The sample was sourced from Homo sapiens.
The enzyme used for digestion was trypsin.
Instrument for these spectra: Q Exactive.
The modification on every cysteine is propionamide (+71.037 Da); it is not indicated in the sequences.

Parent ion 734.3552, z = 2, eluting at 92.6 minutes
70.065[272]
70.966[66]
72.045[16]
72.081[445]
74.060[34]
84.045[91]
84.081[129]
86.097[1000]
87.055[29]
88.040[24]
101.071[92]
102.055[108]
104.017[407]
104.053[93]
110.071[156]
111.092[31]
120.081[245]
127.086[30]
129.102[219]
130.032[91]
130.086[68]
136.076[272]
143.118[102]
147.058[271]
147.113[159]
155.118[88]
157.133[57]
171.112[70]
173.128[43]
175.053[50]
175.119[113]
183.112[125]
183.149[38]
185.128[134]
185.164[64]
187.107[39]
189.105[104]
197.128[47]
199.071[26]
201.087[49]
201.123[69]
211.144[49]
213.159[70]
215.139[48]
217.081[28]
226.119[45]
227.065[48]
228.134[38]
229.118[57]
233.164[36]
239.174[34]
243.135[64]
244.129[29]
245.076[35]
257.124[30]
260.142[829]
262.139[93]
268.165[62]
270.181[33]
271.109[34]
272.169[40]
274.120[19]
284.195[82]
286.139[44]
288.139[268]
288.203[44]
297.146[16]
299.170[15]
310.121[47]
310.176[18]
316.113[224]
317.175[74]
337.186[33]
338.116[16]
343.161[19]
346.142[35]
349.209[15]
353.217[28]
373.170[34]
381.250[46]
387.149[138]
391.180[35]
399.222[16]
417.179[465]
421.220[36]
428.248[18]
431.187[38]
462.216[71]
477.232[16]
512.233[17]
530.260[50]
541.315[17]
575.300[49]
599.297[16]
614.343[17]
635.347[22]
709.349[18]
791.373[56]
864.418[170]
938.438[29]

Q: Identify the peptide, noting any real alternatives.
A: CLELFSELAEDK
Assignment confidence: confident

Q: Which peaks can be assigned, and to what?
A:
| m/z | ion |
|---|---|
| 84.045 | imm E-H2O |
| 84.081 | imm K-NH3 |
| 86.097 | imm L/I |
| 88.040 | imm D |
| 102.055 | imm E |
| 120.081 | imm F |
| 129.102 | y1-H2O |
| 130.086 | y1-NH3 |
| 147.058 | a1 |
| 147.113 | y1 |
| 244.129 | y2-H2O |
| 260.142 | a2 |
| 262.139 | y2 |
| 288.139 | b2 |
| 316.113 | int AED |
| 373.170 | y3-H2O |
| 391.180 | y3 |
| 417.179 | b3 |
| 462.216 | y4 |
| 477.232 | int ELFS |
| 530.260 | b4 |
| 575.300 | y5 |
| 791.373 | y7 |
| 938.438 | y8 |

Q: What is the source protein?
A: Heat shock protein HSP 90-beta (HSP90AB1, P08238), residues 412 to 423.

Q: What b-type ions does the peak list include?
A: b2, b3 and b4.

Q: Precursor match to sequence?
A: Theoretical m/z 734.3554; mass error -0.3 ppm.

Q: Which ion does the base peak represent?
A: The peak at m/z 86.097 is assigned to imm L/I, which represents the immonium ion of leucine or isoleucine.